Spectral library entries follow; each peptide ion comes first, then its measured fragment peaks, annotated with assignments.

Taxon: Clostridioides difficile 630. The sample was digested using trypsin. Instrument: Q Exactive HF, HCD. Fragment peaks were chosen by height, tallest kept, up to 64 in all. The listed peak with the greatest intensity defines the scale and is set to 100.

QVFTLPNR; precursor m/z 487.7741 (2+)
101.071	4	a1+
103.055	1	?
120.073	1	?
120.081	53	imm F
120.091	2	?
129.066	3	?
129.103	3	?
138.091	4	?
155.118	5	?
158.092	1	y1-NH3+
175.119	16	y1+
176.107	2	?
182.129	63	?
183.113	36	?
187.144	4	?
200.139	41	a2+
204.135	1	?
210.124	26	b2-H2O+
211.107	2	b2-NH3+
212.103	4	internal-PN
221.129	8	internal-FT-CO
228.135	10	b2+
229.130	3	?
231.113	10	internal-FT-H2O
249.124	6	internal-FT
272.135	3	y2-NH3+
289.161	1	y2+
305.997	1	?
316.205	1	?
326.180	2	?
344.195	2	?
352.162	3	?
357.191	3	b3-H2O+
358.173	6	b3-NH3+
365.208	1	y6-H2O++
368.205	3	y3-H2O+
369.188	22	y3-NH3+
386.214	65	y3+
440.232	4	?
441.214	16	?
458.239	2	b4-H2O+
459.224	6	b4-NH3+
470.265	1	?
478.769	17	prec-H2O++
482.271	3	y4-NH3+
499.299	30	y4+
526.304	2	?
553.317	1	?
556.321	1	?
583.317	1	y5-NH3+
600.347	45	y5+
610.332	1	?
703.391	3	?
729.411	6	y6-H2O+
730.398	6	?
747.415	100	y6+
846.479	6	y7+
ID confidence: 99%

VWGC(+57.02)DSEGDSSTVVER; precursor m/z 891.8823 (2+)
102.872	4	?
103.172	3	?
127.087	71	?
129.103	34	?
130.065	23	?
132.081	7	?
133.043	6	imm C(cam)
136.076	4	?
147.114	5	?
159.092	28	imm W
166.398	6	?
175.119	47	y1+
187.087	36	?
192.067	3	?
218.060	5	internal-GC(+57.02)
226.119	16	?
228.169	4	?
246.289	3	?
258.161	51	a2+
286.155	50	b2+
296.024	3	?
304.162	23	y2+
305.969	5	?
306.002	5	?
333.087	4	internal-GC(+57.02)D
343.176	15	b3+
360.205	5	?
403.227	37	y3+
404.140	4	internal-WGC(+57.02)
502.301	15	y4+
507.735	3	?
519.168	8	internal-WGC(+57.02)D
531.152	3	?
545.343	4	?
603.343	7	y5+
618.236	5	b5+
661.369	5	?
690.380	13	y6+
777.412	56	y7+
816.962	4	?
827.394	5	?
829.981	13	?
830.955	4	?
838.977	54	?
842.355	16	y15++
842.515	7	?
858.955	3	?
859.438	20	?
874.411	4	?
949.460	95	y9+
1078.502	34	y10+
1165.537	69	y11+
1186.586	4	?
1280.562	47	y12+
1440.585	16	y13+
1441.608	5	?
1479.634	4	?
1497.615	100	y14+
ID confidence: 99%

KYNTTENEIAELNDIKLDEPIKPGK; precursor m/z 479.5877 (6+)
102.056	54	imm E
129.103	98	y1-H2O+
130.051	6	?
130.087	7	y1-NH3+
136.076	9	imm Y
147.113	26	y1+
155.082	9	?
157.134	7	?
171.077	6	?
173.092	60	?
190.120	6	?
197.129	23	?
201.087	40	?
204.135	6	y2+
209.057	5	?
211.144	7	?
215.140	24	?
216.099	7	?
226.083	29	?
230.078	6	?
244.093	22	?
264.135	8	?
274.136	6	?
281.654	7	?
283.177	7	y3-H2O+
286.645	6	?
291.166	22	?
301.187	100	y3+
305.969	6	?
320.214	22	y6++
329.181	7	?
335.133	6	?
338.099	6	?
339.166	6	?
339.242	16	internal-PIK
343.160	23	internal-LND
355.128	7	?
356.071	5	?
372.116	6	?
375.730	9	y7-H2O++
389.186	5	b3-NH3+
429.285	8	y4+
456.247	7	internal-LNDI
489.251	7	b4-H2O+
527.640	7	?
562.834	7	y10++
564.314	9	?
639.418	41	y6+
676.888	5	y12++
733.919	22	y13++
737.345	6	b6+
768.459	6	y7+
790.455	19	y14++
833.385	5	b7-H2O+
834.358	6	b7-NH3+
851.389	17	b7+
883.483	10	y8+
941.487	6	?
962.425	5	b8-H2O+
996.577	7	y9+
997.574	7	y9+ isotope
1124.668	7	y10+
2206.954	6	?
2795.935	5	?
ID confidence: 99%

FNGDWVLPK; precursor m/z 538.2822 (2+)
103.054	5	?
110.072	10	?
119.049	6	?
120.081	100	imm F
129.102	14	y1-H2O+
130.087	6	y1-NH3+
136.076	88	?
147.113	13	y1+
149.045	4	?
159.092	9	imm W
165.102	3	?
167.056	3	?
173.129	17	?
183.113	4	?
199.108	5	?
199.181	7	?
201.123	11	?
207.113	3	?
217.100	13	?
226.155	6	y2-H2O+
227.103	5	?
229.118	9	?
230.115	4	?
244.166	42	y2+
245.077	7	?
245.095	4	b2-NH3+
249.160	34	?
262.118	6	b2+
266.162	5	?
277.154	7	?
283.050	3	?
284.171	11	?
286.154	3	?
298.101	5	?
299.062	10	?
301.060	13	?
316.113	5	?
357.251	12	y3+
358.163	3	?
359.134	8	internal-GDW
361.027	3	?
365.218	3	?
417.036	7	?
431.142	3	?
444.202	7	?
456.151	3	?
456.319	3	y4+
458.204	7	internal-GDWV
515.240	14	?
555.214	4	?
571.288	3	?
572.249	3	?
628.320	8	?
642.405	6	y5+
729.355	4	?
791.388	7	?
814.445	11	y7+
850.440	5	?
906.413	6	?
911.463	4	y8-NH3+
928.488	5	y8+
929.480	3	?
977.451	4	?
979.475	5	?
ID confidence: 99%

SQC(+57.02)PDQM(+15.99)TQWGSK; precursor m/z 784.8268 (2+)
105.066	30	?
116.017	3	?
129.102	12	y1-H2O+
133.043	45	imm C(cam)
147.113	7	y1+
171.077	3	?
181.061	20	?
189.585	3	?
198.086	3	b2-H2O+
199.072	5	b2-NH3+
210.564	12	?
216.076	5	?
216.098	100	b2+
233.124	18	?
234.145	5	y2+
285.119	4	?
291.167	29	y3+
305.980	5	?
323.080	4	?
341.145	6	internal-PDQ
348.131	5	a3+
359.102	6	b3-NH3+
373.117	4	internal-C(+57.02)PD
376.128	46	b3+
477.246	27	y4+
565.270	4	?
588.281	5	y5-NH3+
588.748	4	y10-NH3++
597.270	21	y10++
605.301	6	y5+
636.274	5	?
645.283	5	y11-CH4SO++
668.277	7	y11-H2O++
677.279	26	y11++
706.350	17	y6+
717.288	5	internal-PDQM(+15.99)TQ
789.389	4	y7-CH4SO+
853.383	7	y7+
885.352	4	?
900.418	11	?
903.377	5	?
964.417	4	y8-NH3+
981.427	4	y8+
1032.471	5	y9-CH4SO+
1096.469	6	y9+
1129.528	58	y10-CH4SO+
1193.522	69	y10+
1289.559	6	y11-CH4SO+
1353.543	15	y11+
1354.572	6	?
ID confidence: 99%

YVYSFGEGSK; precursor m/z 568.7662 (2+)
110.072	1	?
119.050	4	?
120.081	9	imm F
129.102	6	y1-H2O+
130.087	3	y1-NH3+
136.076	100	imm Y
147.113	4	y1+
175.119	2	?
187.072	2	internal-GE
190.123	3	?
199.181	1	?
207.112	1	?
211.851	2	?
219.149	5	?
223.108	3	internal-YS-CO
234.145	3	y2+
235.144	72	a2+
237.123	7	?
251.104	2	internal-YS
263.139	14	b2+
291.166	12	y3+
334.141	2	internal-FGE
402.197	1	y4-H2O+
420.212	4	y4+
422.226	2	?
437.240	2	?
477.230	15	y5+
561.339	3	?
606.296	2	?
624.299	17	y6+
693.323	2	y7-H2O+
711.330	19	y7+
756.421	2	?
763.424	2	?
856.383	6	y8-H2O+
870.447	2	?
871.445	4	?
874.394	49	y8+
891.484	3	?
973.462	5	y9+
ID confidence: 99%